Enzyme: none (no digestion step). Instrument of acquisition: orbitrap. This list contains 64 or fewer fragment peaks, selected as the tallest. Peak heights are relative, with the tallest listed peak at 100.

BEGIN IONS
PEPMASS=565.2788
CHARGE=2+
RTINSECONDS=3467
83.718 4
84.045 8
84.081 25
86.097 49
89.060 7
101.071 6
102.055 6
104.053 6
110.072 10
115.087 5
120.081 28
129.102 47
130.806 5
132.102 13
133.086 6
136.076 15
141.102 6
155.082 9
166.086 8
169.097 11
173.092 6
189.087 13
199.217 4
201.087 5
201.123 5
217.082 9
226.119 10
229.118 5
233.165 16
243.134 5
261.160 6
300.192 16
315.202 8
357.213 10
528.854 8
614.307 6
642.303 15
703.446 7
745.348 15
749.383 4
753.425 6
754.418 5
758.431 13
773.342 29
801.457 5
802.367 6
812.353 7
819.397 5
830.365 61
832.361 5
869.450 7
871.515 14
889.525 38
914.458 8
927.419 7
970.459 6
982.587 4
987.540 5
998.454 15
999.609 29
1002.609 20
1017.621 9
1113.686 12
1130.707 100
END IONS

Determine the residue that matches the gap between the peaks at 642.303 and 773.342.
The spacing of 131.039 matches methionine (M), whose residue mass is 131.040.

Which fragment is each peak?
830.365 → b8
86.097 → L/I immonium
773.342 → b7
300.192 → y3
745.348 → a7
642.303 → b6
998.454 → b10
132.102 → y1
357.213 → y4
226.119 → GPA internal
84.045 → E-18 immonium
812.353 → b8-18
927.419 → b9
102.055 → a1
970.459 → a10
802.367 → a8
104.053 → M immonium
614.307 → a6

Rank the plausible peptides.
ERMGPAMGPAL 0.99

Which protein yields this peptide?
Heterogeneous nuclear ribonucleoprotein M (HNRNPM, P52272), residues 590 to 600.